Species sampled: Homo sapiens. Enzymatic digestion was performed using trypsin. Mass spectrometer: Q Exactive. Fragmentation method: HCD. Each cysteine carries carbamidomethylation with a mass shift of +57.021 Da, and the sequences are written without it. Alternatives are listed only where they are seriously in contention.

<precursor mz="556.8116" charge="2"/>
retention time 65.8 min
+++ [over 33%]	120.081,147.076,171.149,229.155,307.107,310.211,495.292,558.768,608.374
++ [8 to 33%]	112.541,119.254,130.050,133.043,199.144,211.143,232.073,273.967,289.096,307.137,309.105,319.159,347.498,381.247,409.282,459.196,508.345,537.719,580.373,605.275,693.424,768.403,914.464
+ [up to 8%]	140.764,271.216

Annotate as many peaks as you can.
{"y1-NH3": 130.050, "immonium C(cam)": 133.043, "y1": 147.076, "a2": 171.149, "b2": 199.144, "y2-H2O": 289.096, "y2": 307.107, "internal VPL": 310.211, "internal PLVA": 381.247, "b4": 409.282, "internal PLVAGG": 495.292, "b5": 508.345, "y6": 605.275, "b8": 693.424, "y9": 914.464}

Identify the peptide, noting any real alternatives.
{"VVPLVAGGICQ": "confident"}

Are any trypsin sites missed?
None.

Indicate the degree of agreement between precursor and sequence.
Error in ppm: +2.4 (calculated m/z 556.8103).

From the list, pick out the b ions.
b2, b4, b5 and b8.